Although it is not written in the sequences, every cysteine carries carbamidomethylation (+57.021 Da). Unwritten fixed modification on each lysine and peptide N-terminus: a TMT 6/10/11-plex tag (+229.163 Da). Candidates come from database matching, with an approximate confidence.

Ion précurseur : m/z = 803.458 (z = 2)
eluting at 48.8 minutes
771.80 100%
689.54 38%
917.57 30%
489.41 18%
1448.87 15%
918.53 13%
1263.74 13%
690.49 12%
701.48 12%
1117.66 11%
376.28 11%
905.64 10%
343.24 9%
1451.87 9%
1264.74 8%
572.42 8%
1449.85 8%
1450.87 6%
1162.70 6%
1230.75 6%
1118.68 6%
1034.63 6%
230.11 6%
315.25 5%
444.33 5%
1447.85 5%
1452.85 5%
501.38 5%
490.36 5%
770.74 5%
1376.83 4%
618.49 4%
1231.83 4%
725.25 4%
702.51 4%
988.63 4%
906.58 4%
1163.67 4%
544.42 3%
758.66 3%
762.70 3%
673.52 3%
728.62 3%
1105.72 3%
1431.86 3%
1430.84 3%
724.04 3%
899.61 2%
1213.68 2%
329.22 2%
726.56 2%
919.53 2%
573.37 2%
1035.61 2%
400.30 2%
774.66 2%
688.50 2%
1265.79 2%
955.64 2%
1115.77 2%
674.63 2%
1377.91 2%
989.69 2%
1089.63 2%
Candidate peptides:
  LTGAETDAELK (99%)
Formula: C64[13C]8H122N14[15N]2O24
Intensity explained: 57%
Observed mass: 1604.901 Da
Residues the ladder does not order: T6-D7
Marked peaks:
ion	m/z
a1	315.25
b1	343.24
y1	376.28
b2	444.33
y2	489.41
y2 isotope	490.36
b3	501.38
a4	544.42
b4	572.42
b4 isotope	573.37
y3	618.49
a5	673.52
y4	689.54
y4 isotope	690.49
b5	701.48
b5 isotope	702.51
b7-18	899.61
y6	905.64
y6 isotope	906.58
b7	917.57
b7 isotope	918.53
b8	988.63
b8 isotope	989.69
y7	1034.63
y7 isotope	1035.61
y8	1105.72
b9	1117.66
b9 isotope	1118.68
y9	1162.70
y9 isotope	1163.67
b10	1230.75
b10 isotope	1231.83
y10	1263.74
y10 isotope	1264.74

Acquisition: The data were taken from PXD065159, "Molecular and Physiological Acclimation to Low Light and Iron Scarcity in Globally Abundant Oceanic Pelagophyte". The sample was sourced from Pelagomonas calceolata. Experimental condition: strain: CCMP1756; material: cells; medium: Aquil synthetic seawater; mixed conditions: iron replete, deplete and resupply at high and low light, day and night, plus pooled reference; fraction: 4. The proteins had been digested by trypsin. Instrument = LTQ Orbitrap Velos; fragmentation = CID. Fragment masses are of low resolution, good to about 0.5 m/z.